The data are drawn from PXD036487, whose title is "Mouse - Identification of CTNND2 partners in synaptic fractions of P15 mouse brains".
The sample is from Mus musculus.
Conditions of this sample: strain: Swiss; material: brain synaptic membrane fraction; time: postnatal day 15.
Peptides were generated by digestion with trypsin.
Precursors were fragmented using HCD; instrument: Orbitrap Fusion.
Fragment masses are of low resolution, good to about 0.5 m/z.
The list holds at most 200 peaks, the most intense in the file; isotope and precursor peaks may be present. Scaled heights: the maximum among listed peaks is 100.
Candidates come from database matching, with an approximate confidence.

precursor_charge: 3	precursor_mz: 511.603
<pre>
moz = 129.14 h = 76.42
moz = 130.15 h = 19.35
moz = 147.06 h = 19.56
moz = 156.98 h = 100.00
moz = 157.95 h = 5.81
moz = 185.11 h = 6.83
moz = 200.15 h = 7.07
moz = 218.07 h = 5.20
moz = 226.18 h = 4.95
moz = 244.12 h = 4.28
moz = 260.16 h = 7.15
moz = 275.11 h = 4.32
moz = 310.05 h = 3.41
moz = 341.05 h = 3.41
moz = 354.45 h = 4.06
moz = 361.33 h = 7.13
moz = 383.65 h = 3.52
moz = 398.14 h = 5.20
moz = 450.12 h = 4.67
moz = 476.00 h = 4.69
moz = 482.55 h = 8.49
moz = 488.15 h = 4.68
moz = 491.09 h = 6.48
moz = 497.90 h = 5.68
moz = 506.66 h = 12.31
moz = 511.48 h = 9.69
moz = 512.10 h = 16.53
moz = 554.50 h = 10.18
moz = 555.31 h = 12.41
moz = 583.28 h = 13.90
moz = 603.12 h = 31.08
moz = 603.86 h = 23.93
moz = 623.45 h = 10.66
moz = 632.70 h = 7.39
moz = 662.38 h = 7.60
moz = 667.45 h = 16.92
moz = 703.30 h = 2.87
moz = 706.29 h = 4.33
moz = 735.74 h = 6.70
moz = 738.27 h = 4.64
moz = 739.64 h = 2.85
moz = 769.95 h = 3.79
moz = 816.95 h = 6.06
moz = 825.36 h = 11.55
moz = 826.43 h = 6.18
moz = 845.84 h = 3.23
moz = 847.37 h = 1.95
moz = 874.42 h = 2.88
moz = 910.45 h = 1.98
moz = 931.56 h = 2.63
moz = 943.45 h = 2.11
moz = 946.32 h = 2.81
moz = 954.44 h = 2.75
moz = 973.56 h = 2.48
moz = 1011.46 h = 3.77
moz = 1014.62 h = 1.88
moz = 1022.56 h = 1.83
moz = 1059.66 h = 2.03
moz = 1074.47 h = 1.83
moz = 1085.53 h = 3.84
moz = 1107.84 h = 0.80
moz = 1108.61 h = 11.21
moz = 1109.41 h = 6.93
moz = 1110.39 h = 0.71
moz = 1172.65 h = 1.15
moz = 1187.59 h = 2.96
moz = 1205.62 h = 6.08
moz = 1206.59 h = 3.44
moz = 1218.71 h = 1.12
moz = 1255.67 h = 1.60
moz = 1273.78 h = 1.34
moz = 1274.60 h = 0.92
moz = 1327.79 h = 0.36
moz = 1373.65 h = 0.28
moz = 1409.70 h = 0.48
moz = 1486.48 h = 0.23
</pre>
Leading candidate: AKKPPGESDFDTIK (prob. 0.99)
Modifications: none
Formula: C68H109N17O23
Backbone bonds with an ion: 11 of 13
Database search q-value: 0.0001
Protein's organism: Mus musculus
Assigned peaks:
147.06,y1
260.16,y2
361.33,y3
623.45,y5
738.27,y6
825.36,y7
954.44,y8
1011.46,y9
506.66,y9^2
1108.61,y10
554.50,y10^2
1205.62,y11
603.12,y11^2
667.45,y12^2
200.15,b2
398.14,b8^2
910.45,b9
1172.65,b11
129.14,y1-18
1187.59,y11-18
826.43,y7+i
1109.41,y10+i
1206.59,y11+i